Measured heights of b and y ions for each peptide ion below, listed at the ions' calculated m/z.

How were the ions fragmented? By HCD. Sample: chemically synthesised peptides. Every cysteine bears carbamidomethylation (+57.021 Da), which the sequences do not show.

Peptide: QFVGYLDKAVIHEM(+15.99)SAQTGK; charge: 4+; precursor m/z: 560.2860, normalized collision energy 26
- 147.113 [5] y1
- 204.134 [2] y2
- 276.134 [1] b2
- 305.182 [1] y3
- 434.197 [3] y8 2+
- 472.582 [4] y13 3+
- 502.727 [3] y9 2+
- 510.924 [4] y14 3+
- 548.619 [14] y15 3+
- 559.269 [2] y10 2+
- 591.310 [3] y6
- 595.287 [1] b5
- 602.973 [9] y16 3+
- 608.803 [3] y11 2+
- 621.980 [100] y17 3+
- 644.322 [10] y12 2+
- 645.321 [3] b17 3+
- 655.003 [46] y18 3+
- 704.026 [6] y19 3+
- 708.369 [5] y13 2+
- 708.372 [5] b6
- 738.345 [3] y7
- 765.883 [7] y14 2+
- 822.425 [5] y15 2+
- 867.388 [1] y8

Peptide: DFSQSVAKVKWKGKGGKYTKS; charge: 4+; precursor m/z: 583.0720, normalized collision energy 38
- 106.050 [43] y1
- 234.145 [74] y2
- 263.103 [100] b2
- 335.193 [31] y3
- 350.135 [10] b3
- 463.259 [7] y9 2+
- 498.256 [25] y4
- 527.306 [10] y10 2+
- 555.998 [15] y15 3+
- 589.021 [9] y16 3+
- 618.032 [22] y17 3+
- 660.718 [8] y18 3+
- 683.372 [11] y6
- 684.393 [34] y12 2+
- 689.729 [18] y19 3+
- 733.928 [26] y13 2+
- 740.394 [47] y7
- 797.975 [17] y14 2+
- 833.494 [48] y15 2+
- 868.489 [12] y8
- 883.028 [14] y16 2+
- 925.510 [63] y9
- 926.544 [66] y17 2+
- 1053.605 [25] y10
- 1239.684 [15] y11
- 1367.779 [10] y12

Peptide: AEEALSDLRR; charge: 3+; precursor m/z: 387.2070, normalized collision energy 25
- 175.119 [4] y1
- 201.087 [19] b2
- 222.656 [11] y3 2+
- 280.169 [1] y4 2+
- 323.685 [6] y5 2+
- 330.130 [1] b3
- 380.227 [9] y6 2+
- 401.167 [1] b4
- 415.746 [25] y7 2+
- 444.304 [2] y3
- 480.267 [100] y8 2+
- 544.788 [23] y9 2+
- 646.363 [1] y5

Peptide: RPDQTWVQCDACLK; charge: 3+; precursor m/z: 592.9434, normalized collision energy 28
- 147.113 [14] y1
- 254.161 [8] b2
- 260.197 [9] y2
- 369.188 [12] b3
- 392.690 [34] b6 2+
- 420.228 [11] y3
- 442.225 [12] b7 2+
- 447.694 [4] y7 2+
- 491.265 [23] y4
- 497.247 [16] b4
- 598.294 [74] b5
- 606.292 [37] y5
- 766.322 [81] y6
- 784.374 [100] b6
- 883.442 [46] b7
- 894.381 [91] y7
- 993.449 [36] y8
- 1011.501 [14] b8

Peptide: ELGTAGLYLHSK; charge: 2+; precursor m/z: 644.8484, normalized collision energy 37
- 147.113 [7] y1
- 234.145 [35] y2
- 243.134 [19] b2
- 300.155 [6] b3
- 371.204 [100] y3
- 380.721 [2] y6 2+
- 401.203 [2] b4
- 409.232 [6] y7 2+
- 444.751 [3] y8 2+
- 472.240 [1] b5
- 484.288 [36] y4
- 523.785 [1] y10 2+
- 529.262 [1] b6
- 642.346 [1] b7
- 647.351 [36] y5
- 760.435 [11] y6
- 805.409 [1] b8
- 817.457 [45] y7
- 888.494 [28] y8
- 918.493 [1] b9
- 989.541 [6] y9
- 1046.563 [25] y10
- 1159.647 [1] y11

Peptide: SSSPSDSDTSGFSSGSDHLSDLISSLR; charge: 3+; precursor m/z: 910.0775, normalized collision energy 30
- 175.071 [10] b2
- 175.119 [21] y1
- 462.267 [20] y4
- 570.822 [21] y10 2+
- 575.351 [9] y5
- 688.435 [30] y6
- 700.362 [8] y13 2+
- 743.878 [30] y14 2+
- 787.394 [33] y15 2+
- 803.462 [10] y7
- 860.929 [28] y16 2+
- 889.439 [59] y17 2+
- 890.494 [63] y8
- 932.955 [49] y18 2+
- 983.479 [88] y19 2+
- 1003.578 [24] y9
- 1040.993 [51] y20 2+
- 1084.509 [78] y21 2+
- 1140.637 [12] y10
- 1142.022 [61] y22 2+
- 1185.538 [62] y23 2+
- 1234.065 [100] y24 2+
- 1277.557 [8] b26 2+
- 1277.581 [8] y25 2+

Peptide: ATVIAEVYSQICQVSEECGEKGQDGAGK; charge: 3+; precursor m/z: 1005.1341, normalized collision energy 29
- 147.113 [10] y1
- 173.092 [31] b2
- 204.134 [22] y2
- 272.160 [81] b3
- 275.171 [19] y3
- 332.193 [100] y4
- 385.245 [69] b4
- 447.220 [28] y5
- 456.282 [41] b5
- 585.324 [59] b6
- 632.300 [51] y7
- 684.393 [25] b7
- 726.307 [15] y14 2+
- 760.395 [31] y8
- 847.456 [21] b8
- 919.886 [41] y17 2+
- 946.459 [24] y10
- 1040.457 [17] y19 2+
- 1083.973 [75] y20 2+
- 1106.490 [27] y11
- 1165.505 [77] y21 2+
- 1215.039 [34] y22 2+
- 1235.532 [27] y12
- 1335.661 [43] b12
- 1451.607 [37] y14

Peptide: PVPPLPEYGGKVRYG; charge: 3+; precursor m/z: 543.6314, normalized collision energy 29
- 197.128 [16] b2
- 239.103 [1] y2
- 294.181 [1] b3
- 311.687 [1] y5 2+
- 340.198 [1] y6 2+
- 368.709 [2] y7 2+
- 395.204 [1] y3
- 450.240 [9] y8 2+
- 494.272 [3] y4
- 514.762 [1] y9 2+
- 563.288 [21] y10 2+
- 619.830 [5] y11 2+
- 622.367 [1] y5
- 668.356 [21] y12 2+
- 679.389 [1] y6
- 716.883 [100] y13 2+
- 730.413 [1] b7
- 736.410 [2] y7
- 766.417 [1] y14 2+
- 899.473 [1] y8
- 1028.516 [1] y9
- 1125.569 [5] y10
- 1238.653 [1] y11
- 1335.706 [1] y12

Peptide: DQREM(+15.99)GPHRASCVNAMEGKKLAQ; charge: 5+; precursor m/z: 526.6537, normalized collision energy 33
- 147.076 [100] y1
- 200.601 [1] b3 2+
- 218.114 [10] y2
- 244.093 [6] b2
- 265.122 [2] b4 2+
- 294.197 [1] y5 2+
- 322.708 [28] y6 2+
- 375.174 [2] b9 3+
- 387.229 [4] y7 2+
- 427.863 [4] b11 3+
- 452.750 [5] y8 2+
- 459.293 [10] y4
- 479.239 [3] y13 3+
- 481.207 [21] b12 3+
- 488.268 [10] y9 2+
- 529.237 [9] b4
- 545.290 [11] y10 2+
- 552.244 [85] b14 3+
- 575.923 [30] b15 3+
- 587.388 [3] y5
- 594.824 [4] y11 2+
- 600.638 [3] y16 3+
- 632.989 [4] y17 3+
- 641.291 [4] b11 2+
- 644.409 [17] y6
- 651.996 [4] y18 3+
- 721.307 [14] b12 2+
- 770.841 [15] b13 2+
- 773.452 [11] y7
- 827.862 [15] b14 2+
- 863.381 [12] b15 2+
- 904.492 [3] y8

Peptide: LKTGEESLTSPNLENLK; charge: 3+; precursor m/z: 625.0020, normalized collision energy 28
- 147.113 [7] y1
- 242.186 [13] b2
- 260.197 [3] y2
- 343.234 [2] b3
- 373.190 [2] b7 2+
- 374.240 [8] y3
- 414.235 [100] y7 2+
- 429.732 [2] b8 2+
- 457.751 [25] y8 2+
- 480.256 [7] b9 2+
- 503.282 [13] y4
- 508.275 [1] y9 2+
- 523.772 [2] b10 2+
- 529.298 [3] b5
- 616.366 [18] y5
- 658.341 [7] b6
- 730.409 [25] y6
- 745.373 [23] b7
- 750.383 [1] b14 2+
- 765.886 [1] y14 2+
- 807.404 [5] b15 2+
- 816.410 [1] y15 2+
- 827.462 [97] y7
- 858.457 [20] b8
- 880.457 [2] y16 2+
- 914.494 [37] y8
- 959.504 [11] b9
- 1015.542 [25] y9
- 1046.536 [12] b10
- 1128.626 [1] y10

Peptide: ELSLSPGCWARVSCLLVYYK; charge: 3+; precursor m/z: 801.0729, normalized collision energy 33
- 147.113 [21] y1
- 243.134 [23] b2
- 310.176 [33] y2
- 330.166 [16] b3
- 473.239 [39] y3
- 572.308 [15] y4
- 686.376 [3] y11 2+
- 779.416 [5] y12 2+
- 887.942 [10] y14 2+
- 936.468 [100] y15 2+
- 979.984 [61] y16 2+
- 1036.526 [12] y17 2+
- 1045.539 [4] y8
- 1080.042 [28] y18 2+

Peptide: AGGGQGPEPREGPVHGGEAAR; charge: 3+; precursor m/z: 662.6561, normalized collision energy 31
- 129.066 [5] b2
- 175.119 [5] y1
- 186.087 [7] b3
- 243.109 [12] b4
- 317.193 [5] y3
- 349.172 [33] y7 2+
- 371.167 [6] b5
- 428.189 [3] b6
- 447.233 [3] y9 2+
- 475.744 [13] y10 2+
- 503.257 [4] y5
- 560.279 [34] y6
- 595.781 [3] b13 2+
- 645.315 [8] b14 2+
- 666.842 [49] y13 2+
- 697.338 [14] y7
- 713.845 [10] b15 2+
- 742.355 [3] b16 2+
- 779.890 [58] y15 2+
- 796.406 [3] y8
- 808.400 [100] y16 2+
- 872.430 [14] y17 2+
- 900.940 [5] y18 2+
- 906.425 [3] b20 2+
- 929.451 [11] y19 2+
- 957.962 [6] y20 2+
- 1036.481 [3] b11
- 1289.623 [7] b14